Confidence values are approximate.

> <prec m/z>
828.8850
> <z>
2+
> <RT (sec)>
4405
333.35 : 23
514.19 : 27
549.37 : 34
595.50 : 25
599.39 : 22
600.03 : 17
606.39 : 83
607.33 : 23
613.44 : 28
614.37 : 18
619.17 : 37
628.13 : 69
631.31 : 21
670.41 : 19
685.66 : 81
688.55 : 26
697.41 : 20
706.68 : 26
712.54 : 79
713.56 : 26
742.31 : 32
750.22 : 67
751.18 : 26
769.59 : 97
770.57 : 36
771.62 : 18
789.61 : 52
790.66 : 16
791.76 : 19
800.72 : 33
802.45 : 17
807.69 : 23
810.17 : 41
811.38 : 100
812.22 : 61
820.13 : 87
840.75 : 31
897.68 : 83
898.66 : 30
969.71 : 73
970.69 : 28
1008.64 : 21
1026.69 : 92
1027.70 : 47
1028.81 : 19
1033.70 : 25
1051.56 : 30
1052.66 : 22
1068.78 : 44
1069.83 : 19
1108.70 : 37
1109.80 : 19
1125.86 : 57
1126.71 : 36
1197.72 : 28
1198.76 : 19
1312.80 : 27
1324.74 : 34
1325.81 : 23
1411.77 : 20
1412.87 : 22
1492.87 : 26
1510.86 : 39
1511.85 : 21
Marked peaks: y3 at 333.35, y8++ at 514.19, y5 at 606.39, y5 isotope at 607.33, b6-H2O at 613.44, y10++ at 628.13, b6 at 631.31, y11++ at 685.66, b12++ at 706.68, y12++ at 750.22, y6 at 769.59, y6 isotope at 770.57, y13++ at 800.72, parent-H2O++ at 820.13, y7 at 897.68, y7 isotope at 898.66, y8-H2O at 1008.64, y8 at 1026.69, y8 isotope at 1027.70, b9-H2O at 1033.70, b9 at 1051.56, b9 isotope at 1052.66, y9 at 1125.86, y9 isotope at 1126.71, b11 at 1324.74, b11 isotope at 1325.81, b12 at 1411.77, b13-H2O at 1492.87, b13 at 1510.86, b13 isotope at 1511.85
Peptide: GTEDEVEKYSE(cam)SVK [0.70]

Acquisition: Sample origin: Homo sapiens. Experimental condition: material: carotid atherosclerotic plaque tissue; clinical group: carotid atherosclerosis; method: SDS-PAGE in-gel tryptic digest, label-free LC-MS/MS; fraction: gel band 14. The peptides come from proteins digested with trypsin. Which fragmentation method? CID. Fragment m/z values are accurate only to about 0.5.